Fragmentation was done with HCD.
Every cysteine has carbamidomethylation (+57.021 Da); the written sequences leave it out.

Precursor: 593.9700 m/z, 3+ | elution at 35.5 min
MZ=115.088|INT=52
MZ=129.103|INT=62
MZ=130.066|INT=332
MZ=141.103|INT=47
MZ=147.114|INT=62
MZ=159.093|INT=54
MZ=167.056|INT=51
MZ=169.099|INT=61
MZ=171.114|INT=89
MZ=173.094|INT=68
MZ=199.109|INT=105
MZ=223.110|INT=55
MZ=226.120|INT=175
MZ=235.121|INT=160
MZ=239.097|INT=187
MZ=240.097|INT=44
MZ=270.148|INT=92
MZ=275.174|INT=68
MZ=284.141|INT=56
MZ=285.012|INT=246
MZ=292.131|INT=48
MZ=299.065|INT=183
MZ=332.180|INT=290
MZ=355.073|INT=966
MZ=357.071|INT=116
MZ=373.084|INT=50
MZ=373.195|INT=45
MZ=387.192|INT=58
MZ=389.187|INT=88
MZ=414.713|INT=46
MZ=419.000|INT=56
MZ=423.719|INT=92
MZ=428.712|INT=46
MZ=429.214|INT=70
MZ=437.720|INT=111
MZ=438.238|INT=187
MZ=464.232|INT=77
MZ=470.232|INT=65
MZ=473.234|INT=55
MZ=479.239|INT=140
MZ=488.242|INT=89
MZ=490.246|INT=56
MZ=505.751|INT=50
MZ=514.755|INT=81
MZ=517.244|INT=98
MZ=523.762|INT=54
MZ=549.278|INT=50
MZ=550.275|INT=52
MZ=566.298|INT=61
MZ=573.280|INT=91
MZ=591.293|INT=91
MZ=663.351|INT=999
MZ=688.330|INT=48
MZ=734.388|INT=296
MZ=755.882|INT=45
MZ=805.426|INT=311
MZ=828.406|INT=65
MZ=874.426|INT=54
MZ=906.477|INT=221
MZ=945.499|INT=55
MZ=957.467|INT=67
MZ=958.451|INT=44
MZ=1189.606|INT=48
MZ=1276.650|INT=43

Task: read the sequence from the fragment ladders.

Neutral mass 1778.888 Da (precursor m/z 593.9700, 3+).

The y ions, taken from the C-terminus, build up from water plus a proton (19.018):
y1 147.114: +128.096 = K
y2 275.174: +128.060 = Q
y3 438.238: +163.064 = Y
y4 566.298: +128.060 = Q
y5 663.351: +97.053 = P
y6 734.388: +71.037 = A
y7 805.426: +71.038 = A
y8 906.477: +101.051 = T
y10 1189.606: +283.129 = possibly P + W
y11 1276.650: +87.044 = S
From the final y ion to the whole peptide (MH+): 503.25 = an unread stretch

b-ion ladder, read starting at the N-terminus, from a single proton (1.007):
b2 199.109: +198.102 = possibly P + T
b3 270.148: +71.039 = A
b ion 591.293: +321.145 = an unread stretch
b ion 874.426: +283.133 = possibly P + W

From b 270.148, y 1276.650 and the neutral mass: 234.10 = possibly A + Y, or F + S, or H + P

The steps fix (198.102 Da)A(234.10 Da)S(283.133 Da)TAAPQYQK, where a mass stands for residues that they leave open.

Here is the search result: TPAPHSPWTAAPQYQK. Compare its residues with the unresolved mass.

TP accounts for the 198.102 gap (calc. 198.100).
PH accounts for the 234.10 gap (calc. 234.112).
PW accounts for the 283.133 gap (calc. 283.132).
Total: 1778.874 Da calculated, 1778.888 Da from the precursor.

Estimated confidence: secure
Peak assignments:
129.103	y1-H2O
141.103	int. PA-CO
147.114	y1
159.093	imm(W)
169.099	int. PA
171.114	a2
173.094	int. TA
199.109	b2
226.120	int. PQ
235.121	int. PH
270.148	b3
275.174	y2
284.141	int. PW
292.131	int. QY
332.180	y5²⁺
389.187	int. PQY
428.712	b8-H2O²⁺
437.720	b8²⁺
438.238	y3
479.239	b9-H2O²⁺
488.242	b9²⁺
490.246	int. PAPHS
514.755	b10-H2O²⁺
517.244	int. PQYQ
523.762	b10²⁺
550.275	b11-H2O²⁺
566.298	y4
573.280	b6-H2O
591.293	b6
663.351	y5
734.388	y6
755.882	y13²⁺
805.426	y7
874.426	b8
906.477	y8
957.467	b9-H2O
1189.606	y10
1276.650	y11